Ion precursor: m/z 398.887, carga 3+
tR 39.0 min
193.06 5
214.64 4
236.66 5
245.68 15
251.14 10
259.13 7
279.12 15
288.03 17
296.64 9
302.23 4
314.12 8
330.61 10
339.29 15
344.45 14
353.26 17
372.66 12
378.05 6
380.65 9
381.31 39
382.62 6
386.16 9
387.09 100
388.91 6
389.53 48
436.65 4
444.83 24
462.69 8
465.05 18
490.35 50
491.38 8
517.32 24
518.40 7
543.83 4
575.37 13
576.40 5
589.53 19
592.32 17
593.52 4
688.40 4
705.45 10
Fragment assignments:
y3 +TLR: 389.53
y4 +T: 490.35
y4²⁺: 245.68
y5²⁺ +I: 302.23
b2 +(cam)-QK: 314.12
b4 +YD: 592.32
b4²⁺: 296.64
b5 +I: 705.45
b5²⁺: 353.26
y4-H2O²⁺: 236.66
b5-NH3: 688.40
b5-H2O²⁺: 344.45
y4 iso1: 491.38
Best hit: (cam)-QKYDITTLR, less likely or QK(cam)YDITTLR, less likely
The fragments leave the site open.
Measured neutral mass: 1193.639 Da

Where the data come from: The biological material was derived from Mus musculus. The sample: strain: C57BL/6J; material: soleus muscle; treatment: hypergravity. The protease used was trypsin. Instrument of acquisition: LTQ Orbitrap Elite. Fragment tolerance: 0.5 m/z.